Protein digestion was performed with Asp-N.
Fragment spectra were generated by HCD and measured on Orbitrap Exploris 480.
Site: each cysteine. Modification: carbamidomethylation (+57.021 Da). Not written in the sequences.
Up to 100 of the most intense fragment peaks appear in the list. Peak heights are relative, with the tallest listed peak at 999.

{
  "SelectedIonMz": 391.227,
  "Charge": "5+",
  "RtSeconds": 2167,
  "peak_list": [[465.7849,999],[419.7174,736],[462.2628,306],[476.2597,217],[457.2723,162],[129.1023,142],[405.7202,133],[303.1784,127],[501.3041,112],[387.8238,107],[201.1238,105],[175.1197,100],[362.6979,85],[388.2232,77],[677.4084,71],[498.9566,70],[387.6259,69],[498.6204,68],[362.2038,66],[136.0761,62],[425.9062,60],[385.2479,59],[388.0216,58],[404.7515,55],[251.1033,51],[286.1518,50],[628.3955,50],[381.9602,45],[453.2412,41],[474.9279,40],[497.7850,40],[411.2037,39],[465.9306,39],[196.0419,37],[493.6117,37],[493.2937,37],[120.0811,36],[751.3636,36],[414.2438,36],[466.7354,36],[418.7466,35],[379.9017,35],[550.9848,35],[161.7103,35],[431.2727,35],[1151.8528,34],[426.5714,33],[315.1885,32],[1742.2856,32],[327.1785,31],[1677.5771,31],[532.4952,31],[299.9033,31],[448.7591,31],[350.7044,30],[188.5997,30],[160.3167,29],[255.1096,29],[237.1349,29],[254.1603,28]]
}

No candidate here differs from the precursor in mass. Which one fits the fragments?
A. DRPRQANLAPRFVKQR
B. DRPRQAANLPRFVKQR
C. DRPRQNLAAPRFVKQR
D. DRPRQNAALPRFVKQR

A

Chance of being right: 0.99
Fragment ions: imm F 120.08; y1 175.12; RP internal 254.16; b2-NH3 255.11; y2-NH3 286.15; y2 303.18; b5++ 327.18; b6++ 362.70; prec-H2O^5 387.63; prec-NH3^5 387.82; prec-NH3^5 iso1 388.02; prec-NH3^5 iso2 388.22; b7-NH3++ 411.20; y3-NH3 414.24; b7++ 419.72; b11+++ 425.91; y3 431.27; y7-NH3++ 457.27; y7++ 465.78; b12+++ 474.93; b8++ 476.26; y8++ 501.30; PRFVK internal 628.40; y5 677.41